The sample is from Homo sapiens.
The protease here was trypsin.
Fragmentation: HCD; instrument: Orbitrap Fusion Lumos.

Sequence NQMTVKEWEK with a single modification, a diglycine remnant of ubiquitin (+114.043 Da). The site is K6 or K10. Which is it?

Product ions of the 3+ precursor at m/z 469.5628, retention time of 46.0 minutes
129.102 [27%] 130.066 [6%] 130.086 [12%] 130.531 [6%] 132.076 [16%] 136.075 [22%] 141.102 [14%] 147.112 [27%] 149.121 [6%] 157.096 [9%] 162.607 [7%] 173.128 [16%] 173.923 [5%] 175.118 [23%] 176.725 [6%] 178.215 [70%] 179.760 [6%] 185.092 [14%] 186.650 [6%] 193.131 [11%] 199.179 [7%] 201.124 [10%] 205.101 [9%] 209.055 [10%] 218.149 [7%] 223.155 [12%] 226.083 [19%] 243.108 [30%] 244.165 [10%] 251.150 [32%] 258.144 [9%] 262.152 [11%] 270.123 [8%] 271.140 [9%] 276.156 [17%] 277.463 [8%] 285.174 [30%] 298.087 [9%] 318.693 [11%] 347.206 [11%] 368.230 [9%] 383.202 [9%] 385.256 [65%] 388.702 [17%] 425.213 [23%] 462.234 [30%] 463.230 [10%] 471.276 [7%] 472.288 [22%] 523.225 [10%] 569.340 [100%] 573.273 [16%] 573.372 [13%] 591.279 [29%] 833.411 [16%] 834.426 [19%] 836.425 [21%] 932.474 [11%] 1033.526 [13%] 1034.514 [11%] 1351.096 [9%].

The observation of y1 at 147.112, y3 at 462.234 and y4 at 591.279 is consistent with K6 and inconsistent with K10. The modification resides on K6; written in full, NQMTVK[+114.0429]EWEK.

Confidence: 0.99
Fragment annotation:
147.112: y1
276.156: y2
462.234: y3
591.279: y4
833.411: y5
932.474: y6
1033.526: y7
243.108: b2
129.102: y1-H2O
130.086: y1-NH3
258.144: y2-H2O
130.066: y2-NH3^2+
573.273: y4-H2O
226.083: b2-NH3